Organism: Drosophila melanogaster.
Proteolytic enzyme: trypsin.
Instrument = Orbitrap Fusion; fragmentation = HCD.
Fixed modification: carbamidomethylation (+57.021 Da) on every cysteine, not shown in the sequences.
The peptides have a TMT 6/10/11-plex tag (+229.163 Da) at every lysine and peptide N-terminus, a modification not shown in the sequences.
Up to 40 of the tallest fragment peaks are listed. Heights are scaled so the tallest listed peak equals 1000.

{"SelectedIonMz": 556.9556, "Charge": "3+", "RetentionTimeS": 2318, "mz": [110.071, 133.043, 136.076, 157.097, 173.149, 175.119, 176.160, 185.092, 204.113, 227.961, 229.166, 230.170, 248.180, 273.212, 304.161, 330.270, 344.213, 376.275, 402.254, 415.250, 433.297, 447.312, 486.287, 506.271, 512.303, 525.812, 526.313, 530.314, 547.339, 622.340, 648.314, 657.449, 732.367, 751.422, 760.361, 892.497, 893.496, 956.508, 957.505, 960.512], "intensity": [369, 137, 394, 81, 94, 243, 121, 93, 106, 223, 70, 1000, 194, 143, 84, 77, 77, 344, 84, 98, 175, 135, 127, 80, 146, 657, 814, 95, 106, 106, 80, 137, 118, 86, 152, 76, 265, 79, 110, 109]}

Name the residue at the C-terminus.
It is lysine (K).

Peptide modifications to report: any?
No modifications to list.

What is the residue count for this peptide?
11 residues in total.

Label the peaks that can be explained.
133.043 -> immonium C(cam); 136.076 -> immonium Y; 230.170 -> cleaved tag; 344.213 -> b1; 376.275 -> y1; 415.250 -> b2; 433.297 -> y2; 486.287 -> b3; 530.314 -> y3-NH3; 547.339 -> y3; 732.367 -> a5; 760.361 -> b5

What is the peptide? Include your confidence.
NAACNAYQNGK (0.99)

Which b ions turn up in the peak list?
b1, b2, b3 and b5.